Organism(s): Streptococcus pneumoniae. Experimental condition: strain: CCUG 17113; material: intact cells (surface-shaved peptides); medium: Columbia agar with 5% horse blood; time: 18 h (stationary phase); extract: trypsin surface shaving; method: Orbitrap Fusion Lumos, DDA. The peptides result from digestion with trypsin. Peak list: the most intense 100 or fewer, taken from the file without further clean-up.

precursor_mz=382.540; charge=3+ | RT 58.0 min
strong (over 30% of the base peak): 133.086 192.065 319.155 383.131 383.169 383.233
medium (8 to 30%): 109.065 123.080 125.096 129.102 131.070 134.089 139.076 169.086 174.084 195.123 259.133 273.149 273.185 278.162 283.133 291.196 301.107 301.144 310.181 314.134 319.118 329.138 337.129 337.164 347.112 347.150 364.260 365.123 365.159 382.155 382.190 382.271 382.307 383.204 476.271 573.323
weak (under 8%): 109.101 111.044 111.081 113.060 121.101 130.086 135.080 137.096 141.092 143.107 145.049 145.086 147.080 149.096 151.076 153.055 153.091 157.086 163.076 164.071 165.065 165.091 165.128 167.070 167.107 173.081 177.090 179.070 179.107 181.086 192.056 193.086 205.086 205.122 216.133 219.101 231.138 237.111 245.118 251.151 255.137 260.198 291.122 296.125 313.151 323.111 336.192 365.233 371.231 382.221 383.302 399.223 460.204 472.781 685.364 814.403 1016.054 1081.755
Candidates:
* SKDELPSEIK [0.90]
Calculated monoisotopic mass: 1144.5976 Da; Matched intensity: 10%; Cleavages seen: 6 of 9; Measured neutral mass: 1144.598 Da
Identified fragments: 129.102 is y1-H2O, 278.162 is y5-H2O 2+, 573.323 is y5, 314.134 is b3-NH3, 195.123 is y3 2+, 476.271 is y4, 260.198 is y2, 460.204 is b4, 371.231 is y3-H2O, 313.151 is b3-H2O, 130.086 is y1-NH3, 216.133 is b2, 399.223 is y7-H2O 2+